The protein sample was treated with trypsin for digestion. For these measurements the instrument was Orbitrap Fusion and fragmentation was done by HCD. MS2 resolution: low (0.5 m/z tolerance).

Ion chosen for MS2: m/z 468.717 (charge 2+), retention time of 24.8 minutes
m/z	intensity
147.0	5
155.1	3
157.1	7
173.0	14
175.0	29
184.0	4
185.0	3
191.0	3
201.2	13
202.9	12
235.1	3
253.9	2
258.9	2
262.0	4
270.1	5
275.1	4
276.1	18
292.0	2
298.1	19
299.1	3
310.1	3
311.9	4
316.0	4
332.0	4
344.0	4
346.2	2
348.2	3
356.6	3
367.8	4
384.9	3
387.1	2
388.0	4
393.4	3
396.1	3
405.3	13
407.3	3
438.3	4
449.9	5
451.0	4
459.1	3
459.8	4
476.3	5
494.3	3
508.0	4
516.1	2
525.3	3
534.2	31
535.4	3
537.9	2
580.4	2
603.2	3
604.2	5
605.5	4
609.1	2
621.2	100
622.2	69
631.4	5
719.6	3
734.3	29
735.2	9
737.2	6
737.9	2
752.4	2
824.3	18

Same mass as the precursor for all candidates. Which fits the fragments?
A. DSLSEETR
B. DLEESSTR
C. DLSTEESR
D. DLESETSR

It is A, DSLSEETR. The b and y ions that match come to 9 for A, 3 for B, 4 for C and 2 for D.

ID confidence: almost certain
Fragment matches: 621.2: y5, 534.2: y4, 175.0: y1 or a2, 734.3: y6, 298.1: b3-H2O, 276.1: y2, 405.3: y3, 202.9: b2, 735.2: y6+i, 157.1: y1-H2O, 604.2: y5-NH3, 316.0: b3, 603.2: y5-H2O, 535.4: y4+i, 516.1: y4-H2O